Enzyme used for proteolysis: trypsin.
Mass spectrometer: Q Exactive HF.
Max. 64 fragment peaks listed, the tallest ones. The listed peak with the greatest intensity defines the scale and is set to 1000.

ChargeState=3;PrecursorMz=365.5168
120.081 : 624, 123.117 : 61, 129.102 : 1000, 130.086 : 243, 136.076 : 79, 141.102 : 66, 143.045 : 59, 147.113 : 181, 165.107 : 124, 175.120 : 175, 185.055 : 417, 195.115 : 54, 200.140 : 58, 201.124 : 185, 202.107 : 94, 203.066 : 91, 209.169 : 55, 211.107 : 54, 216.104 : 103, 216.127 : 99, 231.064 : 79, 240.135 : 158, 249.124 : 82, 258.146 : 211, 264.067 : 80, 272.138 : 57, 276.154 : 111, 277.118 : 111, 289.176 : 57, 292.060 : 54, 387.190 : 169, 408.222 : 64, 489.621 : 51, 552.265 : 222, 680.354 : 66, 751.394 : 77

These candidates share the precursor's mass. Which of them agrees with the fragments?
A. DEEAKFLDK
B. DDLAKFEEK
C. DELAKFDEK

Choice B (DDLAKFEEK).

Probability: 99%
Interpreted peaks:
- 147.113: y1
- 276.154: y2
- 552.265: y4
- 680.354: y5
- 751.394: y6
- 231.064: b2
- 272.138: b5²⁺
- 129.102: y1-H2O
- 130.086: y1-NH3
- 258.146: y2-H2O
- 387.190: y3-H2O
- 203.066: a2
- 120.081: imm. F